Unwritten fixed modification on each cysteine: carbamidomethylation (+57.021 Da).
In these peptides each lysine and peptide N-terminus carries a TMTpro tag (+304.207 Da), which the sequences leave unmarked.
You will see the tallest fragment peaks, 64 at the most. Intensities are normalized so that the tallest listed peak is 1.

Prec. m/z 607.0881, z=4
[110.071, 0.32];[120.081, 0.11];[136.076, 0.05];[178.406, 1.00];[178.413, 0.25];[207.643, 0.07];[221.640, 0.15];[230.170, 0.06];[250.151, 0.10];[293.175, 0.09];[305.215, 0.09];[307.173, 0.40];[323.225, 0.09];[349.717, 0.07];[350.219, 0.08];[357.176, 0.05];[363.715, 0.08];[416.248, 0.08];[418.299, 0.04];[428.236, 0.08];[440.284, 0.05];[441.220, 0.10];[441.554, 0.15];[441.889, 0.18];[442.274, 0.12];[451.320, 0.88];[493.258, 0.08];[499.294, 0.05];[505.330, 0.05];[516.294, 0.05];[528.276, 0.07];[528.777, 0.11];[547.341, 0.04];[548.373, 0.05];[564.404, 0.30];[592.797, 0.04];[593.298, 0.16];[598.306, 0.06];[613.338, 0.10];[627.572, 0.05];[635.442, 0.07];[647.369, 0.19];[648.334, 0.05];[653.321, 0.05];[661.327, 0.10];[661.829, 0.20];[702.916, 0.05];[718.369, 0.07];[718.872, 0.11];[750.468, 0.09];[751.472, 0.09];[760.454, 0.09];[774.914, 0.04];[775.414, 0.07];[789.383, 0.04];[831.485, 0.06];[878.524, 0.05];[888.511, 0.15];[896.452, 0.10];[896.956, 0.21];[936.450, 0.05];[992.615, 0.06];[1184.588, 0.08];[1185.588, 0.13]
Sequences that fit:
#1 HGNLEEAEHLLQDAIK 0.99
Mods: only the fixed ones
Elemental formula: C94[13C]14H175N25[15N]4O33
Precursor mass error: -1.0 ppm
Intensity explained: 45%
Bonds covered: 13 of 15
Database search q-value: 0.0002
Peak assignments:
[110.071, 0.32] (Imm-H);[120.081, 0.11] (unassigned);[136.076, 0.05] (unassigned);[178.406, 1.00] (unassigned);[178.413, 0.25] (unassigned);[207.643, 0.07] (unassigned);[221.640, 0.15] (b1^2);[230.170, 0.06] (unassigned);[250.151, 0.10] (b2^2);[293.175, 0.09] (unassigned);[305.215, 0.09] (intact tag);[307.173, 0.40] (b3^2);[323.225, 0.09] (unassigned);[349.717, 0.07] (unassigned);[350.219, 0.08] (unassigned);[357.176, 0.05] (int. NLE);[363.715, 0.08] (b4^2);[416.248, 0.08] (unassigned);[418.299, 0.04] (unassigned);[428.236, 0.08] (b5^2);[440.284, 0.05] (unassigned);[441.220, 0.10] (b9^3);[441.554, 0.15] (b9^3 13C);[441.889, 0.18] (b9^3 13C2);[442.274, 0.12] (b1);[451.320, 0.88] (y1);[493.258, 0.08] (unassigned);[499.294, 0.05] (b2);[505.330, 0.05] (unassigned);[516.294, 0.05] (unassigned);[528.276, 0.07] (b7^2);[528.777, 0.11] (unassigned);[547.341, 0.04] (unassigned);[548.373, 0.05] (unassigned);[564.404, 0.30] (y2);[592.797, 0.04] (b8^2);[593.298, 0.16] (unassigned);[598.306, 0.06] (unassigned);[613.338, 0.10] (b3);[627.572, 0.05] (unassigned);[635.442, 0.07] (y3);[647.369, 0.19] (unassigned);[648.334, 0.05] (unassigned);[653.321, 0.05] (unassigned);[661.327, 0.10] (b9^2);[661.829, 0.20] (unassigned);[702.916, 0.05] (unassigned);[718.369, 0.07] (unassigned);[718.872, 0.11] (unassigned);[750.468, 0.09] (y4);[751.472, 0.09] (unassigned);[760.454, 0.09] (unassigned);[774.914, 0.04] (unassigned);[775.414, 0.07] (unassigned);[789.383, 0.04] (unassigned);[831.485, 0.06] (unassigned);[878.524, 0.05] (y5);[888.511, 0.15] (unassigned);[896.452, 0.10] (unassigned);[896.956, 0.21] (unassigned);[936.450, 0.05] (unassigned);[992.615, 0.06] (unassigned);[1184.588, 0.08] (b8);[1185.588, 0.13] (unassigned)

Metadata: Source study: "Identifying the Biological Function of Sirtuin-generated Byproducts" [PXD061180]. Derived from Homo sapiens. Recorded for this sample: strain: HCT116; material: cell lysate; extract: soluble fraction after 48-58 °C heat gradient; multiplexed treatments: water control, O-acetyl-ADP-ribose, ADP-ribose, nicotinamide, NAD, AMP (1 mM each). Enzyme: trypsin. MS instrument: Orbitrap Fusion Lumos | fragmentation: HCD.